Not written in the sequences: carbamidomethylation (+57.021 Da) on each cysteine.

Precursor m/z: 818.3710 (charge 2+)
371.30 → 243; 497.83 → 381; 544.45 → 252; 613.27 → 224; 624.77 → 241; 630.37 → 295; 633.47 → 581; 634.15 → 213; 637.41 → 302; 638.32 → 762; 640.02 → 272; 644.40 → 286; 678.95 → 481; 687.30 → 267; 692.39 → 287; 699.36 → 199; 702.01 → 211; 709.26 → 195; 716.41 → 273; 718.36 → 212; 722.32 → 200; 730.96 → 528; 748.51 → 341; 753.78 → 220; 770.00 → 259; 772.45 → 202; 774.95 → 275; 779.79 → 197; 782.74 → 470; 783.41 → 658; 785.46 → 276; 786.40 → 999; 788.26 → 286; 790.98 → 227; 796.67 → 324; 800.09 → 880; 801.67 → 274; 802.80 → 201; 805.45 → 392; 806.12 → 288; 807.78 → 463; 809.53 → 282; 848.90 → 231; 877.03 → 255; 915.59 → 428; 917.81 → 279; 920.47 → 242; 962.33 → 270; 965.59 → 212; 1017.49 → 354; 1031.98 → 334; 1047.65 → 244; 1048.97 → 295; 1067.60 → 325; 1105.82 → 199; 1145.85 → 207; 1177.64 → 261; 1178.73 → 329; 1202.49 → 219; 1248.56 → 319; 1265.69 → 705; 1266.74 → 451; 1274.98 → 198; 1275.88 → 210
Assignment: APSDPTM(ox)DLNTQMAK
Confidence in the match: 90%
Formula: C66H110N18O26S2
Monoisotopic mass: 1634.7280 Da
Cleavages seen: 5 of 14
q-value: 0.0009
Source protein: Ubiquitin carboxyl-terminal hydrolase (KP509_24G012200, A0A8T2RSI9)
Residues: 356-370
Organism: Ceratopteris richardii
Residues the ladder does not order: A1-D4, P5-T6, N10-K15
Matched peaks: b4 (371.30) | y11++ (633.47) | y6 (692.39) | b7 (716.41) | y7 (805.45) | p-H2O++ (809.53) | y8 (920.47) | y9 (1067.60) | y11 (1265.69) | y11 isotope (1266.74)

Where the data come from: Sampled organism(s): Ceratopteris richardii. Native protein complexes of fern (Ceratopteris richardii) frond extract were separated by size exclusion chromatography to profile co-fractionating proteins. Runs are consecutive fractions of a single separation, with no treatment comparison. Conditions of this sample: run type: fraction series; material: frond extract; extract: native extract, size exclusion chromatography. The digest was prepared with trypsin. The mass spectrometer was Orbitrap Fusion. Expect fragment mass errors of up to 0.5 m/z.